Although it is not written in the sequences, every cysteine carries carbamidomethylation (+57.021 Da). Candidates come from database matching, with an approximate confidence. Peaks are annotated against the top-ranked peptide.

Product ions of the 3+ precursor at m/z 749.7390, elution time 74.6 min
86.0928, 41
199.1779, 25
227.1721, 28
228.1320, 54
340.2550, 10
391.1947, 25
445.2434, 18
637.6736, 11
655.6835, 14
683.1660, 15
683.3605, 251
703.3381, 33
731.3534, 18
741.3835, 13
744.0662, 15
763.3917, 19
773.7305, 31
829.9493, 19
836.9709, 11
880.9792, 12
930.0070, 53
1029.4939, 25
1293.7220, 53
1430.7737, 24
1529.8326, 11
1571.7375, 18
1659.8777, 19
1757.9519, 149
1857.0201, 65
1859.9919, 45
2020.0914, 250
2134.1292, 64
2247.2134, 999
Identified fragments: 1293.7220 = y11; 1430.7737 = y12; 1529.8326 = y13; 829.9493 = y14 2+; 1757.9519 = y15; 1857.0201 = y16; 2020.0914 = y17; 2134.1292 = y18; 228.1320 = b2; 391.1947 = b3; 744.0662 = parent-NH3 3+; 2247.2134 = parent
Potential peptides:
- INYVVEVHPLFGEYDLIVK, probable, 90%
Modifications: none
Formula: C108H163N23O29
Theoretical neutral mass: 2246.1987 Da
Error: -1.6 ppm
Intensity explained: 71%
Backbone bonds with an ion: 8 of 18
Protein's organism: Cuniculiplasma divulgatum
Observed mass: 2246.195 Da
Order not fixed by the main ion series: P9-K19

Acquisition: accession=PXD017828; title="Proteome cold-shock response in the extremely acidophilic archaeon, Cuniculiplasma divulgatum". The sample derives from Cuniculiplasma divulgatum. The protein sample was treated with trypsin for digestion.